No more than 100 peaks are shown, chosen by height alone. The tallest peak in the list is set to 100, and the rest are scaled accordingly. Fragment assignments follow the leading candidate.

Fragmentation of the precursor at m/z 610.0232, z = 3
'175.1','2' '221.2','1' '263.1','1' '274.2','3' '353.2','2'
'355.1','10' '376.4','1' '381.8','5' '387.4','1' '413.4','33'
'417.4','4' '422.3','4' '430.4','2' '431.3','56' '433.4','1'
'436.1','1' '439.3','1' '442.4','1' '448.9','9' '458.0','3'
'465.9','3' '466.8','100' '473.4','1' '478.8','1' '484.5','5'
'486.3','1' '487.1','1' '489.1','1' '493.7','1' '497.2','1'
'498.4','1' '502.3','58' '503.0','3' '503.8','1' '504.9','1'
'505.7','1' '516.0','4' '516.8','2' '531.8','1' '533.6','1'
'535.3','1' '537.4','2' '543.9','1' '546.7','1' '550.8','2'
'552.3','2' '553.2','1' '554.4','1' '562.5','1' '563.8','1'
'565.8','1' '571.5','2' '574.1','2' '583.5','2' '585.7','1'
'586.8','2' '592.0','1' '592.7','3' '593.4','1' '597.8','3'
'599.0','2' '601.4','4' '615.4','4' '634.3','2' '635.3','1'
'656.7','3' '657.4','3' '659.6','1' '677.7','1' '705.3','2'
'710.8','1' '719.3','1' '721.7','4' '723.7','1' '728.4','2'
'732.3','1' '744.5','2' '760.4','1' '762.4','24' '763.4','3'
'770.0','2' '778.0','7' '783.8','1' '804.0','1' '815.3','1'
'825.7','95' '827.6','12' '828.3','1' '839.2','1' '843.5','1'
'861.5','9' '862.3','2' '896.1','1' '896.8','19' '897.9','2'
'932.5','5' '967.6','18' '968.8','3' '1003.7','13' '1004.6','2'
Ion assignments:
ion	m/z
y1 +R	175.1
y2 +V	274.2
y5 +VEL	615.4
y7 +PL	825.7
y7++	413.4
y8 +A	896.8
y8++	448.9
y9 +A	967.6
y9++	484.5
y12++ +AGV	597.8
b4	634.3
b5 +A	705.3
b6 +G	762.4
b7 +V	861.5
b7++	431.3
b8 +A	932.5
b8++	466.8
b9 +A	1003.7
b9++	502.3
b10++ +P	550.8
b14++	778.0
b15++ +V	827.6
b4 13C	635.3
b6 13C	763.4
b7 13C	862.3
y8 13C	897.9
b9 13C	1004.6
ID: [TMT6plex]-AFGEAGVAAPLVELVR
Est. probability: 99%
Modified residues: a TMT 6/10/11-plex tag on the N-terminus
Chemical formula: C81[13C]4H139N20[15N]O23
Theoretical neutral mass: 1827.0457 Da
Precursor mass error: +1.1 ppm
Share of listed intensity explained: 79%
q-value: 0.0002
Neutral mass: 1827.048 Da

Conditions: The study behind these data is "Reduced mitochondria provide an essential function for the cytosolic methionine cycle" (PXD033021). Sample origin: Paratrimastix pyriformis. The sample: material: cells; tmt channels: differential centrifugation subcellular fractions (LOPIT). The proteins underwent trypsin digestion. MS/MS on Orbitrap Fusion, fragmentation by CID. Fragment m/z values are accurate only to about 0.5.